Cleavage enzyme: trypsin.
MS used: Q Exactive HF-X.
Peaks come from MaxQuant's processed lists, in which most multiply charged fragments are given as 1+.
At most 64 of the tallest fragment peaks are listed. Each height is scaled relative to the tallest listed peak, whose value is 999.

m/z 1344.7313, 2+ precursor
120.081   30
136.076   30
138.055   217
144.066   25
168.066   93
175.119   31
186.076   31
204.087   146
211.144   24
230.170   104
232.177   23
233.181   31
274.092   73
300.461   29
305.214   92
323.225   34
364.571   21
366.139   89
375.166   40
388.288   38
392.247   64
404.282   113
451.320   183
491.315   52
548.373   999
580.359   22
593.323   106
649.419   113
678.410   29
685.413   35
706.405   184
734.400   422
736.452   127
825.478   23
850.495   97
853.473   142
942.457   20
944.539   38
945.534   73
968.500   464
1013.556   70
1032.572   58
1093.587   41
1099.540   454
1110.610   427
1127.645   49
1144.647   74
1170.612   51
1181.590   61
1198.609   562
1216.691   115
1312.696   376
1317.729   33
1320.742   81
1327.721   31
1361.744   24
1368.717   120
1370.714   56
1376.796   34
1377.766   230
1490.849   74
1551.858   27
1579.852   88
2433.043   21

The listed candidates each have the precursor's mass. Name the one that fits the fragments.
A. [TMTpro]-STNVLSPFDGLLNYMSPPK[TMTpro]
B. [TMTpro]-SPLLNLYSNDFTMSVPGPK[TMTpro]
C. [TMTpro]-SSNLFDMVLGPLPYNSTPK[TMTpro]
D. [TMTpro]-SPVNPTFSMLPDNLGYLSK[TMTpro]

Answer C: [TMTpro]-SSNLFDMVLGPLPYNSTPK[TMTpro].

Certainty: 99%
Labelled peaks: [(548.37, "y2"), (1198.61, "b8"), (968.50, "b6"), (1099.54, "b7"), (1110.61, "y7"), (1377.77, "y10"), (706.41, "b4"), (451.32, "y1"), (853.47, "b5"), (736.45, "y4"), (1368.72, "b10"), (649.42, "y3"), (593.32, "b3"), (850.50, "y5"), (305.21, "intact tag"), (1320.74, "y9"), (1490.85, "y11"), (1013.56, "y6"), (392.25, "b1"), (1181.59, "b8-NH3"), (1170.61, "a8"), (1093.59, "y7-NH3"), (375.17, "internal PYN"), (120.08, "immonium F"), (136.08, "immonium Y"), (678.41, "a4"), (211.14, "internal PL"), (825.48, "a5")]